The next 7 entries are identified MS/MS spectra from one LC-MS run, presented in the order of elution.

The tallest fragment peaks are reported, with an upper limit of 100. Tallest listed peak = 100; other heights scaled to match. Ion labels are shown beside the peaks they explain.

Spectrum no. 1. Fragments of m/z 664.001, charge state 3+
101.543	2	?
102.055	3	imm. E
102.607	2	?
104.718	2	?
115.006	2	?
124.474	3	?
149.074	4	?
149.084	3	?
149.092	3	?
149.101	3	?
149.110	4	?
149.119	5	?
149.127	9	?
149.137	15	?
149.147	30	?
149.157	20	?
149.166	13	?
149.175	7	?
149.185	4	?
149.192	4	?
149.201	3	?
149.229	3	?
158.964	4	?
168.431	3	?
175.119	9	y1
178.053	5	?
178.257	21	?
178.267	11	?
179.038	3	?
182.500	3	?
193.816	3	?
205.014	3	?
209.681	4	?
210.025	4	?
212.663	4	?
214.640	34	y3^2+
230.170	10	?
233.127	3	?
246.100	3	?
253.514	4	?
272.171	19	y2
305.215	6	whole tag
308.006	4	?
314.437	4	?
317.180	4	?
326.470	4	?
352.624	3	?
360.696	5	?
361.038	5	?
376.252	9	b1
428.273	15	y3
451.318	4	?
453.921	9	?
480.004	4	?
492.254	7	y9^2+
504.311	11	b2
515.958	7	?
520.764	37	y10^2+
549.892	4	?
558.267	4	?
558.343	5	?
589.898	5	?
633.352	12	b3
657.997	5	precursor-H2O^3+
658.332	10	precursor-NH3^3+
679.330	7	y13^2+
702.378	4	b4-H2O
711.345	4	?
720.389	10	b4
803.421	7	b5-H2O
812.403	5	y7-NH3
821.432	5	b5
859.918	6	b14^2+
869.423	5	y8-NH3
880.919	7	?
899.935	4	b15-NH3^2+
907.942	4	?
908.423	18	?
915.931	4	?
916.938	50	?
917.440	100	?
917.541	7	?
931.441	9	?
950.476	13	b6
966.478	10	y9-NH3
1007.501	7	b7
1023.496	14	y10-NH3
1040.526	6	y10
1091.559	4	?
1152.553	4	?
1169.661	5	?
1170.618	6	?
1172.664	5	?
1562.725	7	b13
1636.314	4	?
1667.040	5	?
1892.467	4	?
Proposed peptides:
  (tmtpro)-AQESTEGPGTGQDRPR | 99%
Modifications: a TMTpro tag on the N-terminus; Formula: C74[13C]7H133N25[15N]2O31; Intensity explained: 35%; Termini: one end was not made by the enzyme; Stretches of unproven order: P8-D13

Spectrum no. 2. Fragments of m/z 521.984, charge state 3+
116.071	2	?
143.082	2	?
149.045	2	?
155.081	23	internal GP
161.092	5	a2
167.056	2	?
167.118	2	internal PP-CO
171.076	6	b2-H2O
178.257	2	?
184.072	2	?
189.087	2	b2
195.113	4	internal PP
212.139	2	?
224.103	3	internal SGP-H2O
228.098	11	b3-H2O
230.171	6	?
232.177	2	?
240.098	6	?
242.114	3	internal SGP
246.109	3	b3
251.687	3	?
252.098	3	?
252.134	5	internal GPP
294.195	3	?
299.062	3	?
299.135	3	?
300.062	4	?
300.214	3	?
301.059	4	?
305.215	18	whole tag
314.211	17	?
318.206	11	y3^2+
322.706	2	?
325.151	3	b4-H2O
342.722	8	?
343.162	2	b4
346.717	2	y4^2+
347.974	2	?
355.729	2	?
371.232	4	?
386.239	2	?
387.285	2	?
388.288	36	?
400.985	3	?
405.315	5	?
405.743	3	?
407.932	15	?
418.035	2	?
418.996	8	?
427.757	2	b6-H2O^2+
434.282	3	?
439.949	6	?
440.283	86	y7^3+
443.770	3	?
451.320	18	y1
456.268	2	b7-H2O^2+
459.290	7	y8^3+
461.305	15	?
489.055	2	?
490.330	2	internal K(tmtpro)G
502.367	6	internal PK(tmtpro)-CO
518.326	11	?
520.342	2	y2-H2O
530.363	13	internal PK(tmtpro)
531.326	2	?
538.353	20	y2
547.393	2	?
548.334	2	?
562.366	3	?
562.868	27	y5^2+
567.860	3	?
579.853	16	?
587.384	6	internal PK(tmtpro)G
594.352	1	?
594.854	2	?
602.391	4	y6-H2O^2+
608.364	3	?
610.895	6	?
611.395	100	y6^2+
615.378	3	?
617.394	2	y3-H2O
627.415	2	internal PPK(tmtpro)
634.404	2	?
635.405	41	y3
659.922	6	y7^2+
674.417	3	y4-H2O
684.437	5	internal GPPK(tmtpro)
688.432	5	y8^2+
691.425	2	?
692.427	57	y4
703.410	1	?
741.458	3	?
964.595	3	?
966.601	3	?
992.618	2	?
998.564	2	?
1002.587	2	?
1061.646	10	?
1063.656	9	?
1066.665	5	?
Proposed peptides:
  TSGPPK(tmtpro)GPSK(tmtpro) | 99%
Modifications: a TMTpro tag on K6 and a TMTpro tag on K10; Formula: C57[13C]14H120N14[15N]4O20; Intensity explained: 64%; Stretches of unproven order: T1-S2

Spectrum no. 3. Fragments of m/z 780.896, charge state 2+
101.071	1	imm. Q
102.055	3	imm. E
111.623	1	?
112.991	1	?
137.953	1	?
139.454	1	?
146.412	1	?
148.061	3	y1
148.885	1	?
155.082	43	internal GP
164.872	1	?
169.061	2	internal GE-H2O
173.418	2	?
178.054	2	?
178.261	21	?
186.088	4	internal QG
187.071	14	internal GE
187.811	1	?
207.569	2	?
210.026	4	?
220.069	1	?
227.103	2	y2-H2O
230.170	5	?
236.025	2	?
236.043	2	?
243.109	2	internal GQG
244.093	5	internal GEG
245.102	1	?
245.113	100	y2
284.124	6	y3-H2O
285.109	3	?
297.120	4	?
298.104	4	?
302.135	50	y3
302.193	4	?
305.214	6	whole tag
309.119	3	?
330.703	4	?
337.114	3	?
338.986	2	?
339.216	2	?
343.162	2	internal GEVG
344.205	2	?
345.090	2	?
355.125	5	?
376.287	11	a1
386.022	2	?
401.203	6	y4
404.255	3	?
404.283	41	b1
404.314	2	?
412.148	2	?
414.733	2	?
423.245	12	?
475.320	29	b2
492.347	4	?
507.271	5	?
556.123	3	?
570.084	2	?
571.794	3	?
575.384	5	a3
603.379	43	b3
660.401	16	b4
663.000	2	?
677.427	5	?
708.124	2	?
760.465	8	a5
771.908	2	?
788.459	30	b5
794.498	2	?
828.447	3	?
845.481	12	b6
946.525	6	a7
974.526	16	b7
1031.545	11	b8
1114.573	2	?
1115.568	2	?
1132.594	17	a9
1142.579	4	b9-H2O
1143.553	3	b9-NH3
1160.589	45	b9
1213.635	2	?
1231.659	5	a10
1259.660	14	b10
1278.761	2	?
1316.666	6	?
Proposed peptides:
  (tmtpro)-VAQGQGEGEVGPE | 99%
Modifications: a TMTpro tag on the N-terminus; Formula: C59[13C]7H106N16[15N]2O25; Intensity explained: 78%; Termini: one end was not made by the enzyme; Stretches of unproven order: none

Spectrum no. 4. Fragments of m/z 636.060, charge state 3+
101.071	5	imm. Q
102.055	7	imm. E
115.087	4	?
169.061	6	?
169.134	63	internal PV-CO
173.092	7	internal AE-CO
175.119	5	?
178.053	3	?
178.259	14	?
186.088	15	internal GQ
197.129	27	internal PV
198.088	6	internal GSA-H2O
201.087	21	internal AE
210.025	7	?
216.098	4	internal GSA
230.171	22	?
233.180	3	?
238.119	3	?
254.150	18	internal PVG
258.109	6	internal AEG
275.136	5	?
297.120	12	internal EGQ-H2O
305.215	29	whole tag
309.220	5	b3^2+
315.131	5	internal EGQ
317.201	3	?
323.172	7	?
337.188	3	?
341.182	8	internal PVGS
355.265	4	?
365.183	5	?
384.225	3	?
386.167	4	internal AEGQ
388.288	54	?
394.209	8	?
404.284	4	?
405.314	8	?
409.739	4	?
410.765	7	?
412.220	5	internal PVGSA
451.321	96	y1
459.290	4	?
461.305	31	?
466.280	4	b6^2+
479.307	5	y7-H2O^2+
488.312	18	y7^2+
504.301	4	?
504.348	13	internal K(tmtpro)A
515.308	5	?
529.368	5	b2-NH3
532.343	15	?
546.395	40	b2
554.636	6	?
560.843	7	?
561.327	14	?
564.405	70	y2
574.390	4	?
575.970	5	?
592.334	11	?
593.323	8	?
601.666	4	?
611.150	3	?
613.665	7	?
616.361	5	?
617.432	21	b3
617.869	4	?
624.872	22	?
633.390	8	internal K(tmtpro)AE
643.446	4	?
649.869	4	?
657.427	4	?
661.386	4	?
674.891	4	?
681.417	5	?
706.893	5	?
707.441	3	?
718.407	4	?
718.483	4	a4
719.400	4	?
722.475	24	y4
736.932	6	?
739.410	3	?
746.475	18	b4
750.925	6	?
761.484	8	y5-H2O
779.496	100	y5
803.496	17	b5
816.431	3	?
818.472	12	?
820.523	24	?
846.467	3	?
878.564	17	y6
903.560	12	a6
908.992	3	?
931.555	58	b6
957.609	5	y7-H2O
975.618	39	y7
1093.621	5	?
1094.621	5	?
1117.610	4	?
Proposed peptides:
  LK(tmtpro)AEGQPVGSALK(tmtpro) | 99%
Modifications: a TMTpro tag on K2 and a TMTpro tag on K13; Formula: C73[13C]14H150N18[15N]4O24; Intensity explained: 64%; Stretches of unproven order: L1-K2, S10-A11

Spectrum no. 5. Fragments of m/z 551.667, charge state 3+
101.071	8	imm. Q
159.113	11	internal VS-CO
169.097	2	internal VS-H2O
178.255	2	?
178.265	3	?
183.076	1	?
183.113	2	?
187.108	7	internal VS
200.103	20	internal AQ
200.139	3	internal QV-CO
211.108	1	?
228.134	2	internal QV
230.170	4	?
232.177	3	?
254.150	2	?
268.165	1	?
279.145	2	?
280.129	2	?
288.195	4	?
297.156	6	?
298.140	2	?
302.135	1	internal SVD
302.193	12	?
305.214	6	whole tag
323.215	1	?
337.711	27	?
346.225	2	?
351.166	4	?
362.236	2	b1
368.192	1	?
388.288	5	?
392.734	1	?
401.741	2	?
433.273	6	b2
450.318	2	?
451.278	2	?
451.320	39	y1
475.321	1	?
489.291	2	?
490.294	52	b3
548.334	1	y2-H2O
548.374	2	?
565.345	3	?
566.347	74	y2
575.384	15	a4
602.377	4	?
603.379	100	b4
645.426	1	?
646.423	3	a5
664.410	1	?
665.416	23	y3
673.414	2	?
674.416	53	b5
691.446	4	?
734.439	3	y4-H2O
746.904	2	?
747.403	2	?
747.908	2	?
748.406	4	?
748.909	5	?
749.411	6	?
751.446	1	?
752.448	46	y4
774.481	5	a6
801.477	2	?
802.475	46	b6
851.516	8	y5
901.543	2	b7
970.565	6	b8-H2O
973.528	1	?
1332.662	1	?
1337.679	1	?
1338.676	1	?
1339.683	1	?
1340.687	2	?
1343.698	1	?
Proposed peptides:
  (tmtpro)-GAGIAQVSVDK(tmtpro) | 99%
Modifications: a TMTpro tag on the N-terminus and a TMTpro tag on K11; Formula: C60[13C]14H127N15[15N]4O22; Intensity explained: 79%; Termini: one end was not made by the enzyme; Stretches of unproven order: none

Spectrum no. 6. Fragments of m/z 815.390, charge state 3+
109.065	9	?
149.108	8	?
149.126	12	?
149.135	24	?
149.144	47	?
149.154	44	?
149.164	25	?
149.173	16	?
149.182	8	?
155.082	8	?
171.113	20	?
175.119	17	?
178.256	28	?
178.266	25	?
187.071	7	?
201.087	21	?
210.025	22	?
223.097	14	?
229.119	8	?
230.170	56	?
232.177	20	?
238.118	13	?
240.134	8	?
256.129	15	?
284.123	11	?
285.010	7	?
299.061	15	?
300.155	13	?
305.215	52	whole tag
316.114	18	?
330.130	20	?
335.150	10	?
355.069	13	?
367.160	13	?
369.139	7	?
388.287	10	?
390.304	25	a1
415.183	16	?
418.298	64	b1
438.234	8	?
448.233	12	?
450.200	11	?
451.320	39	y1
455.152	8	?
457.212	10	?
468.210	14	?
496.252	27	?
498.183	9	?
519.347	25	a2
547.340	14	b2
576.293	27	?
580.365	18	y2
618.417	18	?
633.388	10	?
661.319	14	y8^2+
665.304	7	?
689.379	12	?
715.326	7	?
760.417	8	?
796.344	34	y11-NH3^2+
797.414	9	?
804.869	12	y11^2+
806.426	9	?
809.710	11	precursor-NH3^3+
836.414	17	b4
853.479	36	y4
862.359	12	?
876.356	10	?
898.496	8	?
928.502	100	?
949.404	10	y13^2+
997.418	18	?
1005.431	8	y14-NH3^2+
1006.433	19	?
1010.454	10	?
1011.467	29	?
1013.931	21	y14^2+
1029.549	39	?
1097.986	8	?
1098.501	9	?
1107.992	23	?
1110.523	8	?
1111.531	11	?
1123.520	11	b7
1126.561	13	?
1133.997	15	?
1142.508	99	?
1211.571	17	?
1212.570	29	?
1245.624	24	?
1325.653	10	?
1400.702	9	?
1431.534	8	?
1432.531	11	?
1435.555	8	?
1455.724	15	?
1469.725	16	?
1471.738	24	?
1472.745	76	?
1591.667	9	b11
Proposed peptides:
  (tmtpro)-IEC(cam)ESAETTEDC(cam)IEK(tmtpro) with a sodium ion in place of a proton (+21.982 Da); the site is not settled | 90%

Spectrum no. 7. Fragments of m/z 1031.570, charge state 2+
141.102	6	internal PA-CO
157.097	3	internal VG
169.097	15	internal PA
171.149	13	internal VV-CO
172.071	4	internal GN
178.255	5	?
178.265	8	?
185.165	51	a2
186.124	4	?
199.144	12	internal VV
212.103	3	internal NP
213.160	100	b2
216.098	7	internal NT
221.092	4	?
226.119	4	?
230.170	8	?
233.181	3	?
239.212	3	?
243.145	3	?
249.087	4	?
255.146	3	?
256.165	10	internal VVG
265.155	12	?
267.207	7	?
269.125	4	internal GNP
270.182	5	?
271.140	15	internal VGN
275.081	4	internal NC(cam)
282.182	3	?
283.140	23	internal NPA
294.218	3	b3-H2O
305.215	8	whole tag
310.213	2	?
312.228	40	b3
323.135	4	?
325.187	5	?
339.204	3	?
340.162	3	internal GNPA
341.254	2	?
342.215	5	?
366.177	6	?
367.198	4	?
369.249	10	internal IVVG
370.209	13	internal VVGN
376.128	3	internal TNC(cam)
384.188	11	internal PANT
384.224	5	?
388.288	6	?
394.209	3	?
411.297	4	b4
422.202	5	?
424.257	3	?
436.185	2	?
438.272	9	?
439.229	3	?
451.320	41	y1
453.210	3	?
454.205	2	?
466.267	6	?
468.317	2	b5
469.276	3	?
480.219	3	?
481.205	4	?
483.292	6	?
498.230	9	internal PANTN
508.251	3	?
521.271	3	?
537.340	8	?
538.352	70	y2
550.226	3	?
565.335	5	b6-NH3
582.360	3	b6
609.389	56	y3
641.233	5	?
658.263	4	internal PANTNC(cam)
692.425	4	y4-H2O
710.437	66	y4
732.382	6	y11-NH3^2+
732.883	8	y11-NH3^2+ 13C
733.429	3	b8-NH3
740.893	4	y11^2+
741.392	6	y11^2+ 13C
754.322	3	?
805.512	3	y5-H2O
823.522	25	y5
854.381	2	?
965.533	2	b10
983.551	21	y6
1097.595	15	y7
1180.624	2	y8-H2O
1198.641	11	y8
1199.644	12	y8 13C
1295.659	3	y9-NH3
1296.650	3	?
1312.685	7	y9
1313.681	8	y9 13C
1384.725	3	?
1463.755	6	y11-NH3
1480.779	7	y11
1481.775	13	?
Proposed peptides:
  VIVVGNPANTNC(cam)LTASK(tmtpro) | 99%
Modifications: carbamidomethylation on C12 and a TMTpro tag on K17; Formula: C82[13C]7H153N23[15N]2O28S; Intensity explained: 78%; Stretches of unproven order: V1-I2, P7-A8

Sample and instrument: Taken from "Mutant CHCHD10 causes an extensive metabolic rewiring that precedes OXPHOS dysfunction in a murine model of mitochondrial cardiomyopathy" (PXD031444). The biological source of the sample is Mus musculus. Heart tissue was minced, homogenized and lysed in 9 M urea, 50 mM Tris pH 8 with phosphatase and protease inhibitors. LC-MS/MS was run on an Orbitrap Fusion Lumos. Sample conditions: material: heart. Protease for the digest: trypsin. Precursors were fragmented using HCD; instrument: Orbitrap Fusion Lumos.